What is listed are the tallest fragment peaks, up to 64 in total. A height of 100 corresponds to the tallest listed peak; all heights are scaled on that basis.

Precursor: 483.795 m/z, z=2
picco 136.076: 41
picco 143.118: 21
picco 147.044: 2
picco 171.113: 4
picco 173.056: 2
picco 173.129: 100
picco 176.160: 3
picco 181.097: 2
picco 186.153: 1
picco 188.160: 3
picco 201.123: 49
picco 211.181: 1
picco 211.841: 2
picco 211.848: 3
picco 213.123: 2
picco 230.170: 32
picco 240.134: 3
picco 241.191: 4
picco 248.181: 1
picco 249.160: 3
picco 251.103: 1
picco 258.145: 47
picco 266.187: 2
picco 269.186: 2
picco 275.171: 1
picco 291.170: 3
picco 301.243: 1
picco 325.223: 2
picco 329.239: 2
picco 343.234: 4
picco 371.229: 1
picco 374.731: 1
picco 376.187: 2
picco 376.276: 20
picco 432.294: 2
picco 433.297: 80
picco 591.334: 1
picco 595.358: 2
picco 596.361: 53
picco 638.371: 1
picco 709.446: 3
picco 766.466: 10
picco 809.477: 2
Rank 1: SLGLYGK(+229.16)
Assignment confidence: 95%
PTMs: a TMT 6/10/11-plex tag on K7; Theoretical neutral mass: 965.5749 Da; Matched intensity: 90%; Bonds covered: 5 of 6; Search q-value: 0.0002
Interpreted peaks: 136.076 is Y immonium, 143.118 is internal LG-CO, 171.113 is internal LG, 173.129 is a2, 201.123 is b2, 230.170 is intact tag, 240.134 is b3-H2O, 258.145 is b3, 343.234 is a4, 371.229 is b4, 376.276 is y1, 433.297 is y2, 596.361 is y3, 709.446 is y4, 766.466 is y5

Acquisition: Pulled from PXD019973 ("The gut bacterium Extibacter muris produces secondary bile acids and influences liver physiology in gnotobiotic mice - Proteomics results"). Species: Mus musculus. Recorded for this sample: material: liver. Protease for the digest: trypsin. Instrument used: Q Exactive HF.